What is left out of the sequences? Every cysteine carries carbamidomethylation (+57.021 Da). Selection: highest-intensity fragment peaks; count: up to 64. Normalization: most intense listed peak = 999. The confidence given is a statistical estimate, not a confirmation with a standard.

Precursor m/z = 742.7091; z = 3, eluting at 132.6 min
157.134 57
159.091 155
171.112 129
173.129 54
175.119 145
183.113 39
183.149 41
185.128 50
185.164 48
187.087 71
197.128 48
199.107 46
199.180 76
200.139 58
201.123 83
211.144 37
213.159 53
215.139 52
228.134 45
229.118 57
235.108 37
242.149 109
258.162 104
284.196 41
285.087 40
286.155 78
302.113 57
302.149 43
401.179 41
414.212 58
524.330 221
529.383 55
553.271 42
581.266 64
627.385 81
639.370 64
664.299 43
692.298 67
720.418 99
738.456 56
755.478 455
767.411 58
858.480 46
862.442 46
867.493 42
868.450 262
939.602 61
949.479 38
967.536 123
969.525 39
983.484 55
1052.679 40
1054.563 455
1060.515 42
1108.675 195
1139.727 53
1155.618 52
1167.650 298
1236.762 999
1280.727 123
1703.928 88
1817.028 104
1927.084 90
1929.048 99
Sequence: VWDANSGSELLSVTQDHIVR [secure]
Mods: none
Precursor error: -1.0 ppm
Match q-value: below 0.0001
Protein's organism: Schistosoma mansoni
Measured neutral mass: 2225.105 Da
Annotation:
175.119,y1 +R
524.330,y4 +HIV
639.370,y5 +D
767.411,y6 +Q
868.450,y7 +T
967.536,y8 +V
1054.563,y9 +S
1167.650,y10 +L
1280.727,y11 +L
286.155,b2 +VW
401.179,b3 +D
258.162,a2
159.091,imm(W)

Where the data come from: The sample was sourced from Schistosoma mansoni. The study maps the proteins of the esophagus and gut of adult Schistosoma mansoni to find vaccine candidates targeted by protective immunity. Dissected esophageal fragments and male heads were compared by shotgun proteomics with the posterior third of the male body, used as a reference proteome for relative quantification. Conditions of this sample: material: male posterior third (back end); time: adult, 45 days after mouse infection; sex: male. The peptides result from digestion with trypsin.